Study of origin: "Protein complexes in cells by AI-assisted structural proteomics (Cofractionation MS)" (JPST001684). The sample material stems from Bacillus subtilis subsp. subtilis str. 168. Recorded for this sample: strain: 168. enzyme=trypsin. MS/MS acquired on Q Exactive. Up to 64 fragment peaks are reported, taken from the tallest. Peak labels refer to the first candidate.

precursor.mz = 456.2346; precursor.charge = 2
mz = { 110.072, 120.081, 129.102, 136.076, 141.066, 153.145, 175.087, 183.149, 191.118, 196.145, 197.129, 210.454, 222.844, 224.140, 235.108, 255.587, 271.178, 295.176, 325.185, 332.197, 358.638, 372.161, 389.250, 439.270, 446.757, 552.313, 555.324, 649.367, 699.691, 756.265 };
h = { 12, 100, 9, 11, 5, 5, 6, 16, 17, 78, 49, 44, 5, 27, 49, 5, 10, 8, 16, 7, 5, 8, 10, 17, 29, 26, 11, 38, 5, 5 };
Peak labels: imm. F 120.08, a2 235.11, y5 649.37, y4 552.31, y5²⁺ 325.19, imm. Y 136.08, y2-NH3 271.18, y3 389.25
Shortlist:
  DFPYTVR(+14.02), 85%
Elemental formula: C43H62N10O12
Monoisotopic mass: 910.4549 Da
Share of listed intensity explained: 41%
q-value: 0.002
Protein: Polyribonucleotide nucleotidyltransferase (pnp, P50849)
Organism: Bacillus subtilis
Neutral mass: 910.455 Da
Order not fixed by the main ion series: D1-F2, T5-R7